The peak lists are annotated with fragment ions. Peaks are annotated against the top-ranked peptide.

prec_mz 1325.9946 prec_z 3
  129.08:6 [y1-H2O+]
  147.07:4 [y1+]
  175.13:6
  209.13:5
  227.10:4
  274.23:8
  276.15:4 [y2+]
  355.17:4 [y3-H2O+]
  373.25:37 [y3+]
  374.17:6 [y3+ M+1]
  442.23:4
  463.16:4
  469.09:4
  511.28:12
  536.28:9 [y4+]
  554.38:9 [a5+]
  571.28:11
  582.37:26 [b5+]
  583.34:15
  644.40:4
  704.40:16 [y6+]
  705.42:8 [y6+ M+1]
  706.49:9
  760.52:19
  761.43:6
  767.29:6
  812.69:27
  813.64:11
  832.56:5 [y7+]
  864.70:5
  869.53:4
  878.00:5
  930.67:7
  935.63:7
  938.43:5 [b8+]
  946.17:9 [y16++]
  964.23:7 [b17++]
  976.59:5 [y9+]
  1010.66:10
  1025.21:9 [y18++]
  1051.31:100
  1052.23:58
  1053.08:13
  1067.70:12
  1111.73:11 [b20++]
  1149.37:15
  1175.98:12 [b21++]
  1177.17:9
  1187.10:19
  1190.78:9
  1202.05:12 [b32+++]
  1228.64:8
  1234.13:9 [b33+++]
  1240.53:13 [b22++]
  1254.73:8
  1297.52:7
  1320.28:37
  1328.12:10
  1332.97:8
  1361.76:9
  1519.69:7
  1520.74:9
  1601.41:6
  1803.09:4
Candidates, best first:
1) LVQQLRAEKESLESALMGTHQELEMFGSQPAYPEK with an M+1 precursor (0.65)
2) LVQQLRAEKESLESALMGTHQ[Deamidated]ELEMFGSQPAYPEK (0.20)
Protein match: Pleckstrin homology domain-containing family A member 6 (Plekha6, Q7TQG1)
Residues: 624-658
Precursor neutral mass: 3974.962 Da (M+1 peak)

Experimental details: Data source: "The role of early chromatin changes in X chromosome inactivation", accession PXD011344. The biological source of the sample is Mus musculus. The protein sample was treated with trypsin for digestion. Fragment spectra were generated by HCD and measured on Orbitrap Fusion. Low-resolution MS/MS; allow 0.5 m/z on fragment masses.